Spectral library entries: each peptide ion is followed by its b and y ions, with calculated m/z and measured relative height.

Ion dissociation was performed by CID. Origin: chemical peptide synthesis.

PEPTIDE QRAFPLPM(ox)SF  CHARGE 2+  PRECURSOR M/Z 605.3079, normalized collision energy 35
  497.206 -> 1000 "y4"
  713.409 -> 998 "b6"
  503.272 -> 391 "b4"
  707.343 -> 372 "y6"
  522.768 -> 337 "b9(2+)"
  479.252 -> 163 "b8(2+)"
  957.497 -> 103 "b8"
  253.118 -> 63 "y2"
  854.412 -> 24 "y7"
  925.449 -> 23 "y8"
  356.204 -> 19 "b3"
  285.167 -> 18 "b2"
  400.154 -> 16 "y3"
  405.735 -> 16 "b7(2+)"
  541.279 -> 14 "y9(2+)"
  810.462 -> 14 "b7"
  1044.530 -> 13 "b9"
  600.325 -> 4 "b5"
  357.208 -> 2 "b6(2+)"
  1081.550 -> 1 "y9"
  610.291 -> 1 "y5"

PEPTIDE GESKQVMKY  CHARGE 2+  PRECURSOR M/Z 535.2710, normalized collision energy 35
  442.239 -> 1000 "y7(2+)"
  760.366 -> 747 "b7"
  310.176 -> 207 "y2"
  629.325 -> 174 "b6"
  441.217 -> 120 "y3"
  888.461 -> 113 "b8"
  668.344 -> 111 "y5"
  883.471 -> 89 "y7"
  444.734 -> 59 "b8(2+)"
  182.081 -> 51 "y1"
  187.071 -> 41 "b2"
  398.723 -> 32 "y6(2+)"
  796.439 -> 31 "y6"
  402.198 -> 20 "b4"
  530.257 -> 19 "b5"
  540.285 -> 16 "y4"
  274.103 -> 15 "b3"
  506.760 -> 11 "y8(2+)"
  380.687 -> 3 "b7(2+)"
  315.166 -> 2 "b6(2+)"
  334.675 -> 2 "y5(2+)"
  265.632 -> 1 "b5(2+)"

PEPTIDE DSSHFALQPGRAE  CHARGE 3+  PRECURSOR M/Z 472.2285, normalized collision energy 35
  443.706 -> 1000 "b8(2+)"
  529.273 -> 675 "y5"
  265.140 -> 200 "y5(2+)"
  379.677 -> 120 "b7(2+)"
  886.405 -> 61 "b8"
  758.347 -> 54 "b7"
  645.263 -> 35 "b6"
  432.220 -> 25 "y4"
  427.157 -> 18 "b4"
  329.169 -> 18 "y6(2+)"
  634.313 -> 14 "b12(2+)"
  492.233 -> 11 "b9(2+)"
  385.711 -> 10 "y7(2+)"
  657.331 -> 9 "y6"
  148.060 -> 8 "y1"
  219.098 -> 7 "y2"
  421.230 -> 7 "y8(2+)"
  606.810 -> 6 "y11(2+)"
  323.135 -> 4 "b6(2+)"
  574.226 -> 4 "b5"
  375.199 -> 3 "y3"
  203.066 -> 3 "b2"
  650.326 -> 2 "y12(2+)"
  494.764 -> 2 "y9(2+)"
  520.743 -> 1 "b10(2+)"
  563.294 -> 1 "y10(2+)"
  287.616 -> 1 "b5(2+)"
  214.082 -> 1 "b4(2+)"
  770.416 -> 1 "y7"
  188.103 -> 1 "y3(2+)"
  290.098 -> 1 "b3"
  841.453 -> 1 "y8"
  983.458 -> 1 "b9"